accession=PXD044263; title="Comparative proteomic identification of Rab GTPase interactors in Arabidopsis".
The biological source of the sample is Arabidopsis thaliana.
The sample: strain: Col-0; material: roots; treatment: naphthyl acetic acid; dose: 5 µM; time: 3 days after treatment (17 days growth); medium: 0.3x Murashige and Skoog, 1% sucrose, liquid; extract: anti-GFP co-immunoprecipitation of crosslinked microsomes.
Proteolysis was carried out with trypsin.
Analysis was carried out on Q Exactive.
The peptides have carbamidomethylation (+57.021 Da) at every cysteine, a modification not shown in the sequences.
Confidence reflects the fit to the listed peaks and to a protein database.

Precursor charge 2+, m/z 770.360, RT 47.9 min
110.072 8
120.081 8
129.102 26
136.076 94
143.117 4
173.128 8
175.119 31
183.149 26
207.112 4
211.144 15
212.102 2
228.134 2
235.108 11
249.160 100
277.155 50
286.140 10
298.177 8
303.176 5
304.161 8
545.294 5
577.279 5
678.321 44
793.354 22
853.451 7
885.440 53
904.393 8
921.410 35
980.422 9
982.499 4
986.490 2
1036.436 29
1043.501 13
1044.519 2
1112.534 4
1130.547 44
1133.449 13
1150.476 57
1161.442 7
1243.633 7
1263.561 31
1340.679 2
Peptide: LYINDQDTCIER
Probability correct: 99%
Close rivals: -
PTMs: only the fixed ones; Chemical formula: C64H102N18O24S; Calculated monoisotopic mass: 1538.7035 Da; Matched intensity: 64%; Bond coverage: 9 of 11; Residues the ladder does not order: L1-Y2, C9-I10
Assigned peaks: 175.119 [y1], 304.161 [y2], 577.279 [y4], 678.321 [y5], 793.354 [y6], 921.410 [y7], 1036.436 [y8], 1150.476 [y9], 1263.561 [y10], 277.155 [b2], 904.393 [y7-NH3], 1133.449 [y9-NH3], 249.160 [a2], 228.134 [IN internal], 136.076 [imm Y]